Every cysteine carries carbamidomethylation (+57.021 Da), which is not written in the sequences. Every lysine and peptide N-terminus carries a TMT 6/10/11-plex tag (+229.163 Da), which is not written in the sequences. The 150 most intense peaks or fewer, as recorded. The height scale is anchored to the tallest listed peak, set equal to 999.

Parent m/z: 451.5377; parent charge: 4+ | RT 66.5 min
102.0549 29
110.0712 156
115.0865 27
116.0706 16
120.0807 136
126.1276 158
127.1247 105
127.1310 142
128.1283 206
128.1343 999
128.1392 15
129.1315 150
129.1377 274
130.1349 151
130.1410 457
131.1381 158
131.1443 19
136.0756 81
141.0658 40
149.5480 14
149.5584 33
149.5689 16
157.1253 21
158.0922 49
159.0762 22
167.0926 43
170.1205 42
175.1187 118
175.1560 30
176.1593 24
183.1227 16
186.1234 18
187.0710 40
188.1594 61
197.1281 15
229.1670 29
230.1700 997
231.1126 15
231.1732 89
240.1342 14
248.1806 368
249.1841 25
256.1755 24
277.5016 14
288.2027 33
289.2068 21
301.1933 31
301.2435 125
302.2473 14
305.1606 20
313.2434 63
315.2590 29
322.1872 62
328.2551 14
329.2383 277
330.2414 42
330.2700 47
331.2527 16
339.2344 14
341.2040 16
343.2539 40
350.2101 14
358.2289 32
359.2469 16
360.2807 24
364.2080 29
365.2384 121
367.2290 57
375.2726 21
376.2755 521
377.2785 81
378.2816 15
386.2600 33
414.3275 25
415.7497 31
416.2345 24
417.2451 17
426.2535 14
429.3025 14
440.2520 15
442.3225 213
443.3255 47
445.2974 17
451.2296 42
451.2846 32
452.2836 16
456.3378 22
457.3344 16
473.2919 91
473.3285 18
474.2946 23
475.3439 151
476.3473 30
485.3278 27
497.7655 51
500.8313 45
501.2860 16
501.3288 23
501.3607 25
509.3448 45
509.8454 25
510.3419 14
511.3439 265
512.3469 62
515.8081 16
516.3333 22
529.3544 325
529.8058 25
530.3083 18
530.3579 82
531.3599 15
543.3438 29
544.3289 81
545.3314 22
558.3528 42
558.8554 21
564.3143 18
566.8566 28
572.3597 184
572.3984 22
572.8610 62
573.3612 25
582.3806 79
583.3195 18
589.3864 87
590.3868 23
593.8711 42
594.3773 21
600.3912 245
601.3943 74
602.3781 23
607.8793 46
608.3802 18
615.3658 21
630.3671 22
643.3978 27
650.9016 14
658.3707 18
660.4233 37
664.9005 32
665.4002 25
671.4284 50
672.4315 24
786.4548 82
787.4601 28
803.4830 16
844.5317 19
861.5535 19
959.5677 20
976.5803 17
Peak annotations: 376.2755 y1 +K, 475.3439 y2 +V, 589.3864 y3 +N, 660.4233 y4 +A, 509.3448 y5++ +K, 566.8566 y6++ +D, 602.3781 y7++ +A, 329.2383 b1 +V, 442.3225 b2 +L, 529.3544 b3 +S, 600.3912 b4 +A, 671.4284 b5 +A, 786.4548 b6 +D, 572.3597 b7++ +K, 607.8793 b8++ +A, 664.9005 b9++ +N, 359.2469 y1-NH3, 457.3344 y2-H2O, 643.3978 y4-NH3, 500.8313 y5-NH3++, 511.3439 b3-H2O, 582.3806 b4-H2O, 301.2435 a1, 414.3275 a2, 501.3607 a3, 572.3984 a4, 141.0658 internal SA-H2O, 159.0762 internal SA, 187.0710 internal AD, 429.3025 internal KA, 445.2974 internal DK-CO, 473.2919 internal DK, 543.3438 internal KAN, 544.3289 internal ADK, 615.3658 internal AADK, 658.3707 internal DKAN, 230.1700 cleaved tag, 126.1276 tag reporter, 127.1247 tag reporter, 127.1310 tag reporter, 128.1283 tag reporter, 128.1343 tag reporter, 128.1392 tag reporter, 129.1315 tag reporter, 129.1377 tag reporter, 130.1349 tag reporter, 130.1410 tag reporter, 131.1381 tag reporter, 131.1443 tag reporter, 231.1732 cleaved tag iso1, 302.2473 a1 iso1, 330.2414 b1 iso1, 377.2785 y1 iso1, 378.2816 y1 iso2, 443.3255 b2 iso1, 474.2946 internal DK iso1, 476.3473 y2 iso1, 501.3288 y5-NH3++ iso1, 509.8454 y5++ iso1, 512.3469 b3-H2O iso1, 530.3579 b3 iso1, 531.3599 b3 iso2, 545.3314 internal ADK iso1, 572.8610 b7++ iso1, 573.3612 b7++ iso2, 590.3868 y3 iso1, 601.3943 b4 iso1, 608.3802 b8++ iso1, 665.4002 b9++ iso1, 672.4315 b5 iso1, 787.4601 b6 iso1
Possible peptides: {"VLSAADKANVK": "99%"}
Share of listed intensity explained: 74%
Bonds covered: 10 of 10
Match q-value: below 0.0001

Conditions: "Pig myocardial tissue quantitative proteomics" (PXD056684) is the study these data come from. Organism(s): Sus scrofa domesticus. Experimental condition: strain: Large White; material: myocardial tissue. The sample was digested using trypsin. How were the spectra acquired? On Orbitrap Fusion, using HCD.